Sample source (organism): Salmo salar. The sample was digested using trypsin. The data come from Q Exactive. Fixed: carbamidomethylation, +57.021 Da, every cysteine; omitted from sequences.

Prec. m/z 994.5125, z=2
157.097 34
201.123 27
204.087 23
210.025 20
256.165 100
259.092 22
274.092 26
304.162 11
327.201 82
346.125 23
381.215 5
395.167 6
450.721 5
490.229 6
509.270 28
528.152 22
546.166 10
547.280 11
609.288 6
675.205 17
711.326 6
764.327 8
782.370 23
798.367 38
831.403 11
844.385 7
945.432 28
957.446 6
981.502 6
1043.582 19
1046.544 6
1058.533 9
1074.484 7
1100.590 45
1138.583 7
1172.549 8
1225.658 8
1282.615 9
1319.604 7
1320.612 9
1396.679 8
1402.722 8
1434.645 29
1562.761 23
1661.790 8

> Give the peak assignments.
* 509.27 = y5
* 711.33 = y7 +SD
* 798.37 = y8 +S
* 945.43 = y9 +F
* 1058.53 = y10 +L
* 1172.55 = y11 +N
* 1319.60 = y12 +F
* 1434.65 = y13 +D
* 1562.76 = y14 +K
* 1661.79 = y15 +V
* 831.40 = y15++
* 157.10 = b1 +(carb)-L
* 256.17 = b2 +V
* 327.20 = b3 +A
* 1043.58 = b9
* 201.12 = y2-NH3
* 490.23 = int(DFNL)
* 1320.61 = y12 iso1

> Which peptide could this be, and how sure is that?
  (carb)-LVAVKDFNLFSSDGYAAK (85%)

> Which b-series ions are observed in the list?
b1, b2, b3 and b9.

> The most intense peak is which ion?
The annotation at m/z 256.165 is b2, which stands for the first 2 residues (LV), charge 1+.

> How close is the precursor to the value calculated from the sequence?
The error is +2.7 ppm, given a calculated m/z of 994.5098.

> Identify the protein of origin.
Serotransferrin-1 (tf1, P80426), residues 275 to 292 (not unique: other genes encoding it, 5).